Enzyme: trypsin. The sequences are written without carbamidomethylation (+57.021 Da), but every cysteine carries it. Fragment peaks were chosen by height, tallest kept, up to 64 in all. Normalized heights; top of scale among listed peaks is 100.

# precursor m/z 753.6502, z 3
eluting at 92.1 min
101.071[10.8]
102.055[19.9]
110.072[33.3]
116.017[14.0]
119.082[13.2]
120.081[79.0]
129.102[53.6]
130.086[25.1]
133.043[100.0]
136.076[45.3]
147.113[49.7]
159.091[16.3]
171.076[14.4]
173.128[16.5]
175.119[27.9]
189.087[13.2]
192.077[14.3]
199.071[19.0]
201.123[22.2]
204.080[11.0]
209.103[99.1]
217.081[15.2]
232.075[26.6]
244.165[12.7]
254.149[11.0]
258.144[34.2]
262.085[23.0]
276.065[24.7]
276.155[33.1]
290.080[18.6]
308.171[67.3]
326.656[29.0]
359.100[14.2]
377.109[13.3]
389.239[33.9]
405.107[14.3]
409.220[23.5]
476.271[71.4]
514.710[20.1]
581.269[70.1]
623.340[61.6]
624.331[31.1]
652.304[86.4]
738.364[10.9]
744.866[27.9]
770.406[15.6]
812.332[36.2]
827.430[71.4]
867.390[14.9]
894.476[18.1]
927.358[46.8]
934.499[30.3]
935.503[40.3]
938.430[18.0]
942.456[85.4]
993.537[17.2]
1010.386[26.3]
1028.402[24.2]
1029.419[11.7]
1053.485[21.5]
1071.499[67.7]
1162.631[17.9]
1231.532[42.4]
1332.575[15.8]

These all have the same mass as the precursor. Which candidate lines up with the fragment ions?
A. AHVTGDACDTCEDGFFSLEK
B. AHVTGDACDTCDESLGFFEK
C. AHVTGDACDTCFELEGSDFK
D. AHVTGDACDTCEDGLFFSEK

Option A: AHVTGDACDTCEDGFFSLEK. Matched b and y ions by option: 21 for A, 16 for B, 14 for C and 18 for D.

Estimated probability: 99%
Annotation:
imm C(cam) 133.043
b2 209.103
b7 652.304
y8 942.456
imm F 120.081
y4 476.271
y7 827.430
b6 581.269
y9 1071.499
b3 308.171
y5 623.340
y1-H2O 129.102
y1 147.113
b9 927.358
y10 1231.532
b8 812.332
y2-H2O 258.144
y3 389.239
imm H 110.072
y2 276.155
b7(2+) 326.656
int. AC 232.075
y1-NH3 130.086
int. CD 276.065
b10 1028.402
b4 409.220
int. TC 262.085
int. VT 201.123
y9-H2O 1053.485
b10(2+) 514.710
imm E 102.055
int. DT-H2O 199.071
int. CE 290.080
int. VT-CO 173.128
y11 1332.575
y6 770.406
int. DT 217.081
int. CED 405.107
int. DT-CO 189.087
int. AC-CO 204.080